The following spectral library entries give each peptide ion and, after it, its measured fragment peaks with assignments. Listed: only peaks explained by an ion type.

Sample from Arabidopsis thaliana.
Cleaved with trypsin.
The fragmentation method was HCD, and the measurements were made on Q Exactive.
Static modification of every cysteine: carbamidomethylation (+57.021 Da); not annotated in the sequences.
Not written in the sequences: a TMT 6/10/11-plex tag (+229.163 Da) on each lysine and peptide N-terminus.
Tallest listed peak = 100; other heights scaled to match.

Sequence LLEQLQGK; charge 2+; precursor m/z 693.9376
230.169	100	tag ion
315.258	22	a1+
343.253	42	b1+
376.274	18	y1+
428.342	5	a2+
433.295	29	y2+
456.336	19	b2+
544.328	6	y3-NH3+
557.384	5	a3+
561.352	23	y3+
585.378	27	b3+
674.438	19	y4+
685.433	17	a4+
713.436	29	b4+
785.470	7	y5-NH3+
798.529	4	a5+
802.495	15	y5+
826.521	15	b5+
931.536	18	y6+
954.581	13	b6+
1044.620	21	y7+
Conf.: 0.99